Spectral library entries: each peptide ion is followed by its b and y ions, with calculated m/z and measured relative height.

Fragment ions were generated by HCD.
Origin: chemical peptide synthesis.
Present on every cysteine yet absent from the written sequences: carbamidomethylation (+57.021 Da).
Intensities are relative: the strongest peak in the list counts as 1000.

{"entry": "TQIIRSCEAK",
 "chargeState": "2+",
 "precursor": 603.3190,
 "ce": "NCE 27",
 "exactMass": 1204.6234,
 "mass": [147.113,218.150,230.114,343.198,530.266,552.795,863.440,976.524,988.488,1059.525],
 "h": [717,884,735,214,240,307,219,542,1000,664],
 "assignment": ["y(1)","y(2)","b(2)","b(3)","b(9)^2","y(9)^2","y(7)","y(8)","b(8)","b(9)"]}

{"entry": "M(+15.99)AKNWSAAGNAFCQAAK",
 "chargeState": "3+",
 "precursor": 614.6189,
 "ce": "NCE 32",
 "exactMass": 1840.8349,
 "mass": [147.113,218.150,219.080,289.187,362.676,403.187,417.246,438.705,467.216,559.756,577.276,724.345,795.382,805.366,909.425,966.446,1037.483],
 "h": [351,188,57,103,72,85,98,86,62,219,793,1000,496,425,190,566,141],
 "assignment": ["y(1)","y(2)","b(2)","y(3)","y(6)^2","b(7)^2","y(4)","b(8)^2","b(9)^2","b(11)^2","y(5)","y(6)","y(7)","b(7)","y(8)","y(9)","y(10)"]}

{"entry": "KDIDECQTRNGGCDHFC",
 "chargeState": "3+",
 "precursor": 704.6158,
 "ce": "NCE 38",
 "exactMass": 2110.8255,
 "mass": [179.048,244.129,326.117,357.213,463.176,472.240,601.283,756.282,761.313,820.804,825.336,878.317,889.372,992.373],
 "h": [1000,245,358,109,125,84,36,44,129,61,156,109,106,62],
 "assignment": ["y(1)","b(2)","y(2)","b(3)","y(3)","b(4)","b(5)","y(12)^2","b(6)","y(13)^2","b(14)^2","y(14)^2","b(7)","y(16)^2"]}

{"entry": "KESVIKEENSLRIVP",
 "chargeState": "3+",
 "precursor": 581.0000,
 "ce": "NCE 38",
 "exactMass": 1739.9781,
 "mass": [116.071,173.092,215.139,258.145,345.177,407.737,444.245,472.258,484.324,557.329,592.835,597.408,629.338,649.377,684.440,685.424,707.388,742.428,763.930,798.483,806.949,813.465,927.526,1056.568,1057.552,1184.663,1297.747],
 "h": [1000,38,97,156,41,22,111,163,71,181,97,114,14,33,203,117,265,39,52,312,22,48,268,352,137,194,33],
 "assignment": ["y(1)","b(3)^2","y(2)","b(2)","b(3)","b(7)^2","b(4)","b(8)^2","y(4)","b(5)","y(10)^2","y(5)","b(11)^2","y(11)^2","y(6)","b(6)","b(12)^2","y(13)^2","b(13)^2","y(7)","y(14)^2","b(14)^2","y(8)","y(9)","b(9)","y(10)","y(11)"]}

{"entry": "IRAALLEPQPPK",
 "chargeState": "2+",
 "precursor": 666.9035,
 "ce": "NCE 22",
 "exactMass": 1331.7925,
 "mass": [147.113,244.166,270.192,341.218,496.798,525.351,545.324,566.330,695.372,767.477,992.578,992.589,1063.615],
 "h": [33,25,36,1000,49,35,69,329,64,422,865,865,52],
 "assignment": ["y(1)","y(2)","b(2)","y(3)","b(9)^2","b(5)","b(10)^2","y(5)","y(6)","b(7)","y(9)","b(9)","y(10)"]}

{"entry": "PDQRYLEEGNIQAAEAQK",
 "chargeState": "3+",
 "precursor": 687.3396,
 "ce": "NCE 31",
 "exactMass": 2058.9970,
 "mass": [147.113,213.087,249.127,275.171,330.659,341.146,346.208,373.196,387.201,429.738,451.722,475.251,497.247,516.243,544.754,546.288,601.775,617.325,644.312,658.318,660.310,722.347,745.384,757.865,773.394,793.384,858.468,902.437,924.466,972.511,981.979,1029.532,1031.479,1088.501,1158.575,1202.544,1287.618,1315.628],
 "h": [144,129,16,144,72,38,353,232,109,37,266,194,103,263,312,436,688,1000,96,259,101,64,820,38,238,8,203,275,70,75,65,98,150,227,45,449,87,92],
 "assignment": ["y(1)","b(2)","b(4)^2","y(2)","b(5)^2","b(3)","y(3)","y(7)^2","b(6)^2","y(8)^2","b(7)^2","y(4)","b(4)","b(8)^2","b(9)^2","y(5)","b(10)^2","y(6)","y(12)^2","b(11)^2","b(5)","b(12)^2","y(7)","b(13)^2","b(6)","b(14)^2","y(8)","b(7)","y(16)^2","y(9)","y(17)^2","y(10)","b(8)","b(9)","y(11)","b(10)","y(12)","b(11)"]}

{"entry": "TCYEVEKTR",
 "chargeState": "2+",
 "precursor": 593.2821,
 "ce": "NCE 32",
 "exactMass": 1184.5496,
 "mass": [175.119,262.086,276.167,316.690,381.211,404.262,425.149,462.743,533.304,542.758,554.192,632.373,653.260,761.415,782.303,924.479,1011.445,1084.509],
 "h": [56,475,64,3,12,120,68,124,222,314,68,327,16,436,4,1000,10,36],
 "assignment": ["y(1)","b(2)","y(2)","y(5)^2","y(6)^2","y(3)","b(3)","y(7)^2","y(4)","y(8)^2","b(4)","y(5)","b(5)","y(6)","b(6)","y(7)","b(8)","y(8)"]}

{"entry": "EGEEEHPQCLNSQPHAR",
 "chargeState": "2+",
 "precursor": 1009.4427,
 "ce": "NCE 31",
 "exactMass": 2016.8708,
 "mass": [175.119,246.156,316.114,445.157,480.268,574.199,608.326,654.317,695.358,711.258,722.847,787.368,808.311,809.401,922.485,944.921,1082.516,1210.575,1307.627,1323.527],
 "h": [81,42,35,25,241,40,45,121,48,361,124,47,36,79,53,40,99,75,1000,25],
 "assignment": ["y(1)","y(2)","b(3)","b(4)","y(4)","b(5)","y(5)","y(11)^2","y(6)","b(6)","y(12)^2","y(13)^2","b(7)","y(7)","y(8)","y(16)^2","y(9)","y(10)","y(11)","b(11)"]}

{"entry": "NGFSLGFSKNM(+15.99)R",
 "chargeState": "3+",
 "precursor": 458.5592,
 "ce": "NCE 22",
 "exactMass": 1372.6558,
 "mass": [172.072,175.119,282.650,319.140,326.166,399.700,406.172,428.211,436.197,484.753,519.256,528.269,564.292,601.803,630.314,651.324,798.393,855.414],
 "h": [126,11,8,112,32,51,5,501,31,312,22,1000,13,440,492,24,7,19],
 "assignment": ["b(2)","y(1)","y(4)^2","b(3)","y(5)^2","y(6)^2","b(4)","y(7)^2","y(3)","y(8)^2","b(5)","y(9)^2","y(4)","y(10)^2","y(11)^2","y(5)","y(6)","y(7)"]}

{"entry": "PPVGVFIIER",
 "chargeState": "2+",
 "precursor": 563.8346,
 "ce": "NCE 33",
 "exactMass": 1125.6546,
 "mass": [175.119,195.113,294.181,304.162,351.203,417.246,417.248,450.271,515.308,530.330,597.340,677.398,710.424,776.466,833.488,932.556,952.550,1029.609],
 "h": [324,108,147,46,74,90,90,112,737,122,35,396,77,79,1000,448,42,728],
 "assignment": ["y(1)","b(2)","b(3)","y(2)","b(4)","y(3)","y(7)^2","b(5)","y(9)^2","y(4)","b(6)","y(5)","b(7)","y(6)","y(7)","y(8)","b(9)","y(9)"]}

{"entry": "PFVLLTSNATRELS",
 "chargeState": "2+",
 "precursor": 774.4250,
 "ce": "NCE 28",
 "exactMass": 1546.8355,
 "mass": [106.050,219.134,245.128,344.197,348.177,457.281,504.278,570.365,600.840,605.325,652.364,665.362,671.413,676.362,721.904,758.445,790.405,872.488,877.437,943.525,978.485,1044.572,1091.569,1200.674,1204.653,1303.722,1329.716,1450.790],
 "h": [15,36,889,1000,19,658,89,337,117,125,13,928,115,106,151,25,168,17,431,34,993,20,643,36,464,287,71,48],
 "assignment": ["y(1)","y(2)","b(2)","b(3)","y(3)","b(4)","y(4)","b(5)","b(11)^2","y(5)","y(12)^2","b(12)^2","b(6)","y(6)","b(13)^2","b(7)","y(7)","b(8)","y(8)","b(9)","y(9)","b(10)","y(10)","b(11)","y(11)","y(12)","b(12)","y(13)"]}